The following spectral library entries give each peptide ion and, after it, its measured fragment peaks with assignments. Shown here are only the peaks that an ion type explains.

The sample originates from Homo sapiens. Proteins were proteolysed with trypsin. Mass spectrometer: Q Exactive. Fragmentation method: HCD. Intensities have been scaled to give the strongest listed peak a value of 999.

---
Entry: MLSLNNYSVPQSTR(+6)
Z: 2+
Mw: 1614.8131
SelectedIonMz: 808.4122
mz: [181.139, 217.137, 229.094, 245.133, 314.154, 332.165, 352.198, 594.331, 693.392, 780.435, 943.483, 1154.546, 1171.561]
intensity: [112, 377, 88, 129, 262, 121, 195, 999, 119, 418, 206, 152, 316]
ion: ["y1+", "a2+", "internal-NN", "b2+", "b3-H2O+", "b3+", "y3-NH3+", "y5+", "y6+", "y7+", "y8+", "y10-NH3+", "y10+"]
Confidence in the match: 99%

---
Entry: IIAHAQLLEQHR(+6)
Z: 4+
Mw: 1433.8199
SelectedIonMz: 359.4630
mz: [102.056, 110.072, 181.140, 199.182, 215.120, 279.149, 280.141, 318.199, 322.188, 337.162, 379.880, 393.227, 408.201, 428.247, 429.229, 446.257, 450.248, 557.289, 558.275, 575.301, 634.370, 688.386, 801.472, 1000.575]
intensity: [179, 789, 548, 389, 119, 104, 184, 358, 137, 135, 198, 116, 277, 100, 127, 558, 148, 220, 157, 999, 369, 429, 181, 147]
ion: ["immonium E", "immonium H", "y1+", "a2+", "y3-NH3++", "y4-H2O++", "internal-AHA", "y2+", "internal-IAH", "internal-HAQ", "y9+++", "internal-IAHA", "internal-AHAQ", "y3-H2O+", "y3-NH3+", "y3+", "internal-HAQL", "y4-H2O+", "y4-NH3+", "y4+", "b6+", "y5+", "y6+", "y8+"]
Confidence in the match: 99%

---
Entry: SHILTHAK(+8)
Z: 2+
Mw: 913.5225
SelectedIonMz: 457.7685
mz: [110.072, 137.117, 155.128, 197.104, 209.104, 225.099, 226.165, 338.182, 345.191, 363.224, 414.256, 464.273, 534.306, 577.352, 690.443]
intensity: [566, 340, 432, 159, 147, 999, 136, 161, 66, 135, 119, 121, 72, 189, 361]
ion: ["immonium H", "y1-H2O+", "y1+", "a2+", "internal-HA", "b2+", "y2+", "b3+", "b6++", "y3+", "y7++", "y4+", "b5-H2O+", "y5+", "y6+"]
Confidence in the match: 99%

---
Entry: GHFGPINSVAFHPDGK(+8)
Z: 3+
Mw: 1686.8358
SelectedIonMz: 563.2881
mz: [110.072, 120.081, 127.087, 137.117, 155.082, 155.128, 167.093, 183.150, 184.072, 194.139, 195.088, 202.083, 211.145, 212.149, 235.120, 248.619, 281.148, 285.134, 324.147, 327.175, 342.157, 356.172, 362.182, 390.202, 396.694, 399.180, 405.699, 406.217, 424.230, 455.241, 496.230, 543.277, 561.288, 581.319, 609.318, 708.358, 723.358, 779.395, 792.381, 810.393, 878.462, 965.495, 1062.503, 1079.544]
intensity: [686, 307, 89, 184, 109, 100, 260, 194, 56, 62, 999, 71, 66, 472, 85, 71, 76, 95, 94, 90, 240, 236, 66, 68, 101, 224, 99, 142, 903, 54, 141, 167, 210, 79, 280, 225, 161, 636, 169, 202, 127, 167, 59, 155]
ion: ["immonium H", "immonium F", "internal-GP-CO", "y1-H2O+", "internal-GP", "y1+", "a2+", "internal-PI-CO", "internal-NS-H2O", "y2-H2O+", "b2+", "internal-NS", "internal-PI", "y2+", "internal-HP", "b5++", "y5++", "internal-HF", "b3-H2O+", "y3+", "b3+", "internal-AFH", "b7++", "y7++", "b8-H2O++", "b4+", "b8++", "y4-H2O+", "y4+", "internal-VAFH", "b5+", "y5-H2O+", "y5+", "a6+", "b6+", "y6+", "b7+", "y7+", "b8-H2O+", "b8+", "y8+", "y9+", "y10-NH3+", "y10+"]
Confidence in the match: 99%

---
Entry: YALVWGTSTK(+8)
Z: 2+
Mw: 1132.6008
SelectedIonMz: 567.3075
mz: [136.076, 137.117, 155.127, 157.134, 159.092, 185.129, 185.165, 207.114, 213.160, 235.108, 238.164, 256.175, 335.667, 343.208, 348.192, 444.253, 483.262, 501.277, 669.347, 687.357, 786.422, 899.508, 970.541]
intensity: [999, 96, 106, 72, 81, 45, 302, 616, 95, 800, 44, 97, 63, 78, 292, 73, 74, 306, 67, 838, 323, 318, 147]
ion: ["immonium Y", "y1-H2O+", "y1+", "internal-AL-CO", "immonium W", "internal-AL", "internal-LV-CO", "a2+", "internal-LV", "b2+", "y2-H2O+", "y2+", "y6-NH3++", "y3+", "b3+", "y4+", "y5-H2O+", "y5+", "y6-H2O+", "y6+", "y7+", "y8+", "y9+"]
Confidence in the match: 99%

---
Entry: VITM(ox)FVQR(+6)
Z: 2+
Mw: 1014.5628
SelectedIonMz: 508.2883
mz: [120.081, 181.139, 185.165, 197.129, 213.160, 215.139, 231.080, 249.092, 309.198, 370.214, 396.159, 402.213, 408.269, 449.753, 450.243, 499.284, 555.335, 638.372, 702.373, 739.420, 803.422, 852.503]
intensity: [66, 256, 999, 94, 253, 42, 42, 123, 114, 75, 46, 63, 146, 48, 43, 45, 509, 133, 175, 881, 660, 62]
ion: ["immonium F", "y1+", "a2+", "internal-IT-H2O", "b2+", "internal-IT", "internal-TM(ox)-H2O", "internal-TM(ox)", "y2+", "y6-CH4SO++", "internal-TM(ox)F", "y6++", "y3+", "y7-H2O++", "y7-NH3++", "p-H2O++", "y4+", "y5-CH4SO+", "y5+", "y6-CH4SO+", "y6+", "y7-CH4SO+"]
Confidence in the match: 99%